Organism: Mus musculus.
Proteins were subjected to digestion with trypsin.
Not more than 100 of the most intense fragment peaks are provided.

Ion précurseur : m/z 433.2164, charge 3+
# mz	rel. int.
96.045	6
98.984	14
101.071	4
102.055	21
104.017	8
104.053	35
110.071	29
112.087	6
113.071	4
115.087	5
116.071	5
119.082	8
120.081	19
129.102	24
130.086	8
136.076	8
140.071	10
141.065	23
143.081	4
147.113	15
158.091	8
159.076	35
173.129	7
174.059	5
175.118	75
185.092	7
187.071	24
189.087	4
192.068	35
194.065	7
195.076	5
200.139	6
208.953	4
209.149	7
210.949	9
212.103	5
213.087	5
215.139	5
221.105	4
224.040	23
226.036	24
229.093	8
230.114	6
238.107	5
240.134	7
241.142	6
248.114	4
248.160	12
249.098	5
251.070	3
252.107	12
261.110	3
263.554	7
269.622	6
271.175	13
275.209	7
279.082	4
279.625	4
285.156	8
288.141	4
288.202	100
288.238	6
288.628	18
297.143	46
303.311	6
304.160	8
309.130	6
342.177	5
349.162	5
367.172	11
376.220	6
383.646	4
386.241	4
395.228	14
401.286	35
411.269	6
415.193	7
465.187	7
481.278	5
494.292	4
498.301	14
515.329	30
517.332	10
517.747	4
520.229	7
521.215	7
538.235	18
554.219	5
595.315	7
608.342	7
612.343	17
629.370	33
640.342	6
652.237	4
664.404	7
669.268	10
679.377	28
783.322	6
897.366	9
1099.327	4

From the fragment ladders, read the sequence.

For precursor m/z 433.2164 and charge 3+: neutral mass 1296.627 Da.

The y series is read from the C-terminus and starts from water plus a proton (19.018):
y1 175.118: +156.100 = R
y2 288.202: +113.084 = L/I
y3 401.286: +113.084 = L/I
y4 515.329: +114.043 = N
y5 629.370: +114.041 = N
End of the y ladder to MH+: 668.26 = an unresolved gap

b-ion series, N-terminus onward, starting at 1.007 (a proton):
b2 230.114: +229.107 = perhaps Q + T (order unknown)
b3 367.172: +137.058 = H
b5 538.235: +171.063 = perhaps G + N (order unknown)
b6 669.268: +131.033 = M
b7 783.322: +114.054 = N
b8 897.366: +114.044 = N
Subtracting water and the last b ion from MH+: 382.26 = an unresolved gap

Together the steps give {229.107}H{171.063}MNNLLR, with each open stretch written as its mass. Read L as L or I.

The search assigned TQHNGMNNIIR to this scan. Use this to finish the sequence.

229.107: TQ, 229.106 by calculation
171.063: NG, 171.064 by calculation
The peptide's calculated mass is 1296.636 Da.

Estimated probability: 99%
What each peak is: 101.071 [immonium Q], 104.053 [immonium M], 110.071 [immonium H], 112.087 [immonium R-NH3], 158.091 [y1-NH3], 175.118 [y1], 212.103 [b2-H2O], 213.087 [b2-NH3], 229.093 [internal NN], 230.114 [b2], 252.107 [internal HN], 261.110 [b5-NH3++], 269.622 [b5++], 271.175 [y2-NH3], 288.202 [y2], 309.130 [internal HNG], 342.177 [internal NNI], 349.162 [b3-H2O], 367.172 [b3], 383.646 [b7-NH3++], 401.286 [y3], 498.301 [y4-NH3], 515.329 [y4], 520.229 [b5-H2O], 521.215 [b5-NH3], 538.235 [b5], 612.343 [y5-NH3], 629.370 [y5], 669.268 [b6], 783.322 [b7], 897.366 [b8]